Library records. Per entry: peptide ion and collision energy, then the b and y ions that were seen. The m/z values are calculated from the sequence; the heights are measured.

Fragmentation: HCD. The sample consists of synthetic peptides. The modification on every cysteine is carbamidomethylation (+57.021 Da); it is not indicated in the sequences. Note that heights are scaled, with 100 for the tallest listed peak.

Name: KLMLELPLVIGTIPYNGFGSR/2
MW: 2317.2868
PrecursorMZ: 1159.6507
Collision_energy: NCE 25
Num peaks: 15
175.1190 3 y1
486.3109 11 b4
615.3535 22 b5
728.4375 100 b6
897.4213 56 y8
938.5743 11 b8
1010.5054 5 y9
1037.6427 30 b9
1111.5531 11 y10
1150.7268 30 b10
1168.5746 43 y11
1207.7483 7 b11
1281.6586 40 y12
1421.8800 17 b13
1590.8639 82 y15

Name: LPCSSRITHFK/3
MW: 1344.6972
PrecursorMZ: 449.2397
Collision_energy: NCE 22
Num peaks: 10
147.1128 4 y1
211.1441 4 b2
294.1812 4 y2
401.2401 1 y6++
488.2722 4 y8++
526.7689 3 b9++
532.2878 1 y4
568.2875 30 y9++
600.3032 3 b10++
616.8138 100 y10++

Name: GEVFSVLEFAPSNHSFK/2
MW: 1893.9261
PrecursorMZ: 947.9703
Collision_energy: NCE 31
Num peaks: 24
147.1128 4 y1
187.0713 22 b2
286.1397 41 b3
294.1812 4 y2
381.2133 8 y3
433.2082 7 b4
518.2722 16 y4
520.2402 10 b5
619.3086 7 b6
632.3151 6 y5
638.8196 1 y11++
719.3471 5 y6
732.3926 3 b7
805.4041 2 y14++
816.3999 100 y7
861.4352 3 b8
887.4370 47 y8
1008.5037 1 b9
1034.5054 47 y9
1163.5480 42 y10
1276.6321 56 y11
1375.7004 12 y12
1462.7325 25 y13
1609.8009 6 y14

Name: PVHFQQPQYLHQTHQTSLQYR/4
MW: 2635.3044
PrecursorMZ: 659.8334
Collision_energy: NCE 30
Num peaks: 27
175.1190 12 y1
197.1284 8 b2
334.1874 28 b3
338.1823 6 y2
369.1901 21 b6++
417.7165 10 b7++
466.2408 11 y3
466.9006 7 y11+++
481.7458 10 b8++
567.2885 9 y9++
579.3250 8 y4
581.2901 7 b14+++
609.3143 26 b5
633.9869 40 y15+++
666.3569 38 y5
699.8473 81 y11++
737.3729 54 b6
756.3893 34 y12++
767.4046 62 y6
768.3820 24 y18+++
814.0684 48 y19+++
837.9210 100 y13++
871.4315 11 b14++
950.4766 88 y15++
962.4843 8 b8
1032.5221 11 y8
1261.6284 9 y10

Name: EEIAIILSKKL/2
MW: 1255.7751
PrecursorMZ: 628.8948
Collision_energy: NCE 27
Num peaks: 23
132.1019 5 y1
259.0925 85 b2
260.1969 28 y2
372.1765 35 b3
388.2918 11 y3
407.7917 5 y7++
443.2137 52 b4
443.3102 11 y8++
475.3239 34 y4
499.8523 45 y9++
556.2977 34 b5
563.3475 16 b10++
564.3735 10 y10++
588.4079 59 y5
669.3818 22 b6
701.4920 100 y6
782.4658 7 b7
814.5760 64 y7
869.4979 4 b8
885.6132 90 y8
997.5928 4 b9
998.6972 39 y9
1125.6877 3 b10

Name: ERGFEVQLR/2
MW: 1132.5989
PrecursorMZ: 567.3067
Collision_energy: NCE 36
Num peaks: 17
175.1190 91 y1
286.1510 19 b2
288.2030 15 y2
310.1454 2 b5++
343.1725 4 b3
359.6796 4 b6++
416.2616 24 y3
490.2408 10 b4
502.7854 88 y8++
515.3300 51 y4
619.2834 61 b5
644.3726 36 y5
718.3519 36 b6
791.4410 18 y6
846.4105 52 b7
848.4625 100 y7
959.4945 17 b8

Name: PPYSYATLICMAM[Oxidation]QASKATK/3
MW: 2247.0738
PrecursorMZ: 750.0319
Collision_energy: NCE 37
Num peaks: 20
147.1128 49 y1
248.1605 30 y2
319.1976 22 y3
358.1761 25 b3
445.2082 27 b4
447.2926 14 y4
534.3246 39 y5
605.3617 41 y6
608.2715 20 b5
679.3086 44 b6
733.4203 30 y7
780.3563 82 b7
880.4557 26 y8
893.4404 100 b8
951.4928 26 y9
1006.5244 83 b9
1027.4915 10 y18++
1082.5333 14 y10
1166.5551 12 b10
1242.5640 17 y11

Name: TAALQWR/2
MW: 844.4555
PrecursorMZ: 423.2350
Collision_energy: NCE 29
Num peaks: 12
173.0921 43 b2
175.1190 9 y1
244.1292 16 b3
301.6741 3 y4++
337.1927 1 y5++
357.2133 1 b4
361.1983 10 y2
372.7112 1 y6++
489.2568 28 y3
602.3409 35 y4
673.3780 100 y5
744.4152 17 y6

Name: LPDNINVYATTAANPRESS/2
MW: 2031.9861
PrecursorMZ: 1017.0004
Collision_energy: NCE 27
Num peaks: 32
211.1441 5 b2
326.1711 6 b3
440.2140 46 b4
478.2256 1 y4
553.2980 33 b5
575.2784 47 y5
634.2993 1 y12++
667.3409 19 b6
689.3213 26 y6
760.3584 22 y7
766.4094 34 b7
831.3955 22 y8
856.4418 4 b16++
920.9630 5 b17++
929.4727 11 b8
932.4432 28 y9
960.4583 27 y18++
964.4791 7 b18++
1000.5098 11 b9
1033.4908 46 y10
1101.5575 3 b10
1104.5280 60 y11
1202.6052 1 b11
1267.5913 100 y12
1273.6423 3 b12
1344.6794 4 b13
1366.6598 24 y13
1458.7223 6 b14
1480.7026 45 y14
1593.7867 6 y15
1707.8297 4 y16
1822.8566 4 y17

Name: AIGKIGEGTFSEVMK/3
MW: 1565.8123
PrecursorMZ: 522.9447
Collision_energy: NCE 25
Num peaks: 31
147.1128 4 y1
185.1284 11 b2
242.1499 1 b3
278.1533 2 y2
297.1518 1 y5++
370.2449 1 b4
370.6860 3 y6++
377.2217 2 y3
414.2347 1 b9++
421.2098 1 y7++
483.3289 1 b5
487.7689 1 b10++
506.2643 2 y4
531.2849 1 b11++
593.2963 8 y5
595.8062 1 b12++
599.2946 2 y11++
645.3405 1 b13++
663.3421 2 y12++
669.3930 2 b7
691.8528 100 y13++
710.8607 2 b14++
726.4145 2 b8
740.3647 10 y6
748.3949 9 y14++
827.4622 3 b9
841.4124 1 y7
898.4339 3 y8
1027.4764 1 y9
1084.4979 5 y10
1197.5820 3 y11

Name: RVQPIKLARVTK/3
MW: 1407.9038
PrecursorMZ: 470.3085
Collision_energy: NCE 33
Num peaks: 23
147.1128 11 y1
192.6213 8 b3++
241.1477 2 b4++
248.1605 2 y2
256.1768 9 b2
297.6897 1 b5++
344.2292 5 y6++
347.2289 1 y3
384.2354 100 b3
408.2767 6 y7++
418.2793 6 b7++
481.2881 4 b4
503.3300 3 y4
513.3452 3 y9++
531.8484 5 b9++
574.3671 30 y5
581.3826 1 b10++
594.3722 34 b5
687.4512 70 y6
722.4672 10 b6
815.5461 53 y7
928.6302 4 y8
1025.6830 3 y9

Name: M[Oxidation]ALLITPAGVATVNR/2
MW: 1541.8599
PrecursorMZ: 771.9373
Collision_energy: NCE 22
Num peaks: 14
175.1190 10 y1
219.0798 32 b2
332.1638 62 b3
445.2479 54 b4
489.2780 7 y4
558.3320 55 b5
560.3151 10 y5
659.3796 31 b6
659.3835 31 y6
884.4910 92 b9
884.4948 92 y9
985.5425 100 y10
1098.6266 56 y11
1211.7107 40 y12